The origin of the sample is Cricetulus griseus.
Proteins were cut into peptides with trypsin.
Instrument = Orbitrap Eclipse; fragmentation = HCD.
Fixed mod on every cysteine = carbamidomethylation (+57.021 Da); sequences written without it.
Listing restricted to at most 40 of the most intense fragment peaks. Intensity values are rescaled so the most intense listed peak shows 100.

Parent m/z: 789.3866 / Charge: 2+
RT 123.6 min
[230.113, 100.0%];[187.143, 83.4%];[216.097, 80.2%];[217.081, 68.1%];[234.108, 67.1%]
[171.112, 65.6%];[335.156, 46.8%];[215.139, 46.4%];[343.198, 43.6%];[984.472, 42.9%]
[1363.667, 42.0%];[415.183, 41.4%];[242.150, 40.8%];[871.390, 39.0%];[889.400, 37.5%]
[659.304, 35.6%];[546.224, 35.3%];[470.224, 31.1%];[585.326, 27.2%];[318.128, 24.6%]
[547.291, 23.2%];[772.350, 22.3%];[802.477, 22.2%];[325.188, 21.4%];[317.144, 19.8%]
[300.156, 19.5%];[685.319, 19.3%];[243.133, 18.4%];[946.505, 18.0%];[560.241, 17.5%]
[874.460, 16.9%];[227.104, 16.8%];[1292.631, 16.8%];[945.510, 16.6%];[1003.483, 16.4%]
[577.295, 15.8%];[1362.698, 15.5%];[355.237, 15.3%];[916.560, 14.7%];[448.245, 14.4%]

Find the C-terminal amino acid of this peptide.
Serine (S)

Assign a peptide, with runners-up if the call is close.
AVEDMLETLQITQS (99%)

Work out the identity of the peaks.
b(2) 171.11; int. TL-CO 187.14; int. TL 215.14; y(2)-H2O 216.10; y(2)-NH3 217.08; int. TQ 230.11; y(2) 234.11; int. LQ 242.15; int. LE 243.13; b(3) 300.16; y(3)-H2O 317.14; y(3)-NH3 318.13; int. TLQ-H2O 325.19; y(3) 335.16; int. TLQ 343.20; int. LQI 355.24; b(4) 415.18; y(4) 448.25; b(5) 546.22; b(6) 659.30; b(8)-H2O 871.39; b(8) 889.40; b(9)-H2O 984.47

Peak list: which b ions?
b2, b3, b4, b5, b6 and b8.

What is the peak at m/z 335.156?
The ion y(3) accounts for m/z 335.156: the last 3 residues (TQS), charge 1+.

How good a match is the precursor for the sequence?
The theoretical m/z is 789.3900, which gives an error of -4.3 ppm.

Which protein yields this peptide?
ER membrane protein complex subunit 2 (H671_21713, A0A061HTB9), residues 315 to 328; it is shared, with other genes numbering 3.